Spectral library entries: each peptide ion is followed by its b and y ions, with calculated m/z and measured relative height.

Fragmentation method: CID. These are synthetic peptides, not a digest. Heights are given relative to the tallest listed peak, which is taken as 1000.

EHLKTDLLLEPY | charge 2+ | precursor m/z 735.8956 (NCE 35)
m/z 267.11 (20) b2
m/z 279.13 (560) y2
m/z 380.19 (30) b3
m/z 408.18 (70) y3
m/z 419.23 (10) b7++
m/z 475.77 (20) b8++
m/z 508.29 (30) b4
m/z 521.26 (50) y4
m/z 532.31 (60) b9++
m/z 546.30 (210) y9++
m/z 596.83 (70) b10++
m/z 602.84 (140) y10++
m/z 609.34 (40) b5
m/z 634.34 (70) y5
m/z 645.36 (220) b11++
m/z 671.37 (120) y11++
m/z 724.36 (50) b6
m/z 747.43 (20) y6
m/z 837.45 (70) b7
m/z 862.46 (30) y7
m/z 950.53 (100) b8
m/z 963.50 (10) y8
m/z 1063.61 (240) b9
m/z 1091.60 (40) y9
m/z 1192.66 (1000) b10
m/z 1204.68 (50) y10

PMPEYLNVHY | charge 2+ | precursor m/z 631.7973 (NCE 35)
m/z 229.10 (200) b2
m/z 319.14 (30) y2
m/z 455.20 (20) b4
m/z 517.75 (1000) y8++
m/z 532.25 (100) y4
m/z 541.26 (160) b9++
m/z 583.27 (60) y9++
m/z 618.26 (30) b5
m/z 645.34 (40) y5
m/z 731.34 (50) b6
m/z 808.40 (60) y6
m/z 937.44 (20) y7
m/z 944.45 (20) b8
m/z 1034.49 (950) y8
m/z 1081.51 (20) b9

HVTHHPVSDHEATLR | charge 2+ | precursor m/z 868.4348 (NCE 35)
m/z 460.29 (70) y4
m/z 475.24 (50) b4
m/z 562.79 (10) y10++
m/z 589.33 (20) y5
m/z 612.30 (290) b5
m/z 631.32 (70) y11++
m/z 699.85 (30) y12++
m/z 724.84 (30) b13++
m/z 726.39 (430) y6
m/z 750.37 (320) y13++
m/z 781.38 (30) b14++
m/z 799.91 (60) y14++
m/z 808.42 (60) b7
m/z 841.42 (50) y7
m/z 928.45 (50) y8
m/z 1010.48 (300) b9
m/z 1027.52 (20) y9
m/z 1124.57 (1000) y10
m/z 1147.54 (20) b10
m/z 1261.63 (290) y11
m/z 1276.58 (40) b11
m/z 1398.69 (50) y12
m/z 1499.73 (50) y13

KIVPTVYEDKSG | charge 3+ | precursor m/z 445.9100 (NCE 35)
m/z 163.07 (10) y2
m/z 242.19 (30) b2
m/z 268.12 (30) y5++
m/z 270.18 (30) b5++
m/z 291.17 (10) y3
m/z 319.72 (80) b6++
m/z 341.25 (150) b3
m/z 349.65 (1000) y6++
m/z 399.19 (150) y7++
m/z 401.25 (190) b7++
m/z 406.19 (210) y4
m/z 465.77 (180) b8++
m/z 498.24 (170) y9++
m/z 523.28 (20) b9++
m/z 535.24 (440) y5
m/z 539.36 (200) b5
m/z 547.77 (40) y10++
m/z 587.33 (50) b10++
m/z 604.31 (40) y11++
m/z 630.85 (150) b11++
m/z 638.42 (780) b6
m/z 698.30 (520) y6
m/z 797.37 (20) y7
m/z 801.49 (30) b7

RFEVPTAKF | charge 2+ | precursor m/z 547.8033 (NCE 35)
m/z 166.09 (60) y1
m/z 294.18 (140) y2
m/z 304.18 (30) b2
m/z 315.17 (10) b5++
m/z 365.22 (60) y3
m/z 365.70 (20) b6++
m/z 396.22 (20) y7++
m/z 401.22 (70) b7++
m/z 433.22 (90) b3
m/z 465.26 (210) b8++
m/z 466.27 (20) y4
m/z 469.75 (20) y8++
m/z 532.29 (350) b4
m/z 563.32 (90) y5
m/z 629.34 (20) b5
m/z 662.39 (40) y6
m/z 730.39 (270) b6
m/z 791.43 (30) y7
m/z 801.43 (1000) b7
m/z 929.52 (150) b8
m/z 938.50 (10) y8